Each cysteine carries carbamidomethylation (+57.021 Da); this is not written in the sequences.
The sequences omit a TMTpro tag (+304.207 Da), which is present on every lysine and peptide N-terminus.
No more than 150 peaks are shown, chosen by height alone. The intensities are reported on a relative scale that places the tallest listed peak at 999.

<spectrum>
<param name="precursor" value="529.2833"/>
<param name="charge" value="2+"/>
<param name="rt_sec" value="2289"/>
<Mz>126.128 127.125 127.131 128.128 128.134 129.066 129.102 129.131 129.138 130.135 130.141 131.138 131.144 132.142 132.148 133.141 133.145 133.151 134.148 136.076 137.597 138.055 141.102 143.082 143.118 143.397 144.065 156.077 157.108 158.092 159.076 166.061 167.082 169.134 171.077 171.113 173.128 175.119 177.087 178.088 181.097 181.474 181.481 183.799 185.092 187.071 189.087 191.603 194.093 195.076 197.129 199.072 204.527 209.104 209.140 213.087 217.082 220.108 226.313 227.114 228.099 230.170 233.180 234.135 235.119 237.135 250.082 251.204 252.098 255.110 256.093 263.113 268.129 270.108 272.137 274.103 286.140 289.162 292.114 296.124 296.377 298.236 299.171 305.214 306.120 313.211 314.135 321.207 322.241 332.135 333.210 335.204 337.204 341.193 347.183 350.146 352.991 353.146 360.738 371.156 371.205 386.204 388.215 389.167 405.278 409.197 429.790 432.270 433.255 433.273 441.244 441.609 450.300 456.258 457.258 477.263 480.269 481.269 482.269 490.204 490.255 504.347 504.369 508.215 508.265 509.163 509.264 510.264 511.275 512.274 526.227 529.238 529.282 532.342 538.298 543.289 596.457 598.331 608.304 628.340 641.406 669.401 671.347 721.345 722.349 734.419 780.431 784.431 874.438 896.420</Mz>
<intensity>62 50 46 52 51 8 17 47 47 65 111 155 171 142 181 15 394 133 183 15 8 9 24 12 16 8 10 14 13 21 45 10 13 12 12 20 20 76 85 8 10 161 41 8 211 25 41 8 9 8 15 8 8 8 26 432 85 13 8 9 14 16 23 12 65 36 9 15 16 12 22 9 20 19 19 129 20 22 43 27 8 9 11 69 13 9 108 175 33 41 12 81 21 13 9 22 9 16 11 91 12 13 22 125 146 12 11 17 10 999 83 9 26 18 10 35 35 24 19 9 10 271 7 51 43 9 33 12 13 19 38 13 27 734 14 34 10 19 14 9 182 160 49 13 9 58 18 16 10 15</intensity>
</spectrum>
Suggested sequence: QVHPDTG
ID confidence: 0.90
Runners-up: -
Modified residues: only the fixed ones; Mass error: -0.4 ppm; Matched intensity: 75%; Cleavages seen: 5 of 6; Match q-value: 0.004; Measured neutral mass: 1056.552 Da
Assignments:
| m/z | ion |
|---|---|
| 433.273 | b1 |
| 532.342 | b2 |
| 213.087 | internal-PD |
| 133.145 | reporter ion |
| 504.347 | a2 |
| 185.092 | internal-PD-CO |
| 134.148 | reporter ion |
| 641.406 | a3 |
| 132.148 | reporter ion |
| 131.144 | reporter ion |
| 669.401 | b3 |
| 131.138 | reporter ion |
| 405.278 | a1 |
| 132.142 | reporter ion |
| 133.151 | reporter ion |
| 274.103 | y3-H2O |
| 389.167 | y4 |
| 130.141 | reporter ion |
| 314.135 | internal-PDT |
| 371.156 | y4-H2O |
| 177.087 | y2 |
| 217.082 | internal-DT |
| 441.244 | b5++ |
| 305.214 | whole tag |
| 130.135 | reporter ion |
| 235.119 | internal-HP |
| 126.128 | reporter ion |
| 128.128 | reporter ion |
| 128.134 | reporter ion |
| 508.215 | y5-H2O |
| 127.125 | reporter ion |
| 129.138 | reporter ion |
| 129.131 | reporter ion |
| 127.131 | reporter ion |
| 159.076 | y2-H2O |
| 292.114 | y3 |
| 189.087 | internal-DT-CO |
| 526.227 | y5 |
| 237.135 | internal-VH |
| 529.282 | p++ |
| 296.124 | internal-PDT-H2O |
| 209.140 | internal-VH-CO |
| 350.146 | internal-HPD |
| 133.141 | reporter ion |
| 199.072 | internal-DT-H2O |
| 178.088 | y2 isotope |

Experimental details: The study covers Homo sapiens and Mus musculus. The study tests whether the enzyme PCMT1 forms the C-terminal cyclic imide degron recognised by cereblon (CRBN), and how PCMT1 and CRBN regulate substrates such as GLUL and PPA1. The deposited runs are high-pH fractions of one TMT-multiplexed proteome of hippocampus from wild-type and Crbn knockout mice, with 4 mice per genotype. Recorded for this sample: run type: fraction series; material: hippocampus; tmt channels: wild type and Crbn knockout mice (4 each); fraction: 7. The protein sample was treated with trypsin for digestion. Spectra were acquired by HCD fragmentation; the instrument was Orbitrap Eclipse.